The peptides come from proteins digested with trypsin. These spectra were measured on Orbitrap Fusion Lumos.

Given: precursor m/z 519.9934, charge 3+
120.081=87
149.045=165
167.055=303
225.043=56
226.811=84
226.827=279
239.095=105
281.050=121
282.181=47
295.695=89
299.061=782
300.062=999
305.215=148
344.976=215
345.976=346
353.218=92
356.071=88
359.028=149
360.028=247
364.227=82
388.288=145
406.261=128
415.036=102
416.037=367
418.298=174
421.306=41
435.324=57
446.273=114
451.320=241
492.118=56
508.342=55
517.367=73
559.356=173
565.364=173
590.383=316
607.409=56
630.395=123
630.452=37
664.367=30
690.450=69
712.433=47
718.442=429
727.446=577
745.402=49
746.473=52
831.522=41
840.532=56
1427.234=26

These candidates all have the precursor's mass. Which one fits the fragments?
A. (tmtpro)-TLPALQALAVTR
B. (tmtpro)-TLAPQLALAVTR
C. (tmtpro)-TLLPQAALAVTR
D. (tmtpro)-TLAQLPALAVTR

(D)

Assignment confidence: 0.99
Peak assignments: int(LPA) = 282.181, whole tag = 305.215, int(PALA) = 353.218, y7++ = 364.227, b1 = 406.261, y4 = 446.273, y5 = 559.356, b3 = 590.383, y6 = 630.395, a4 = 690.450, b4 = 718.442, y7 = 727.446, b5 = 831.522, y8 = 840.532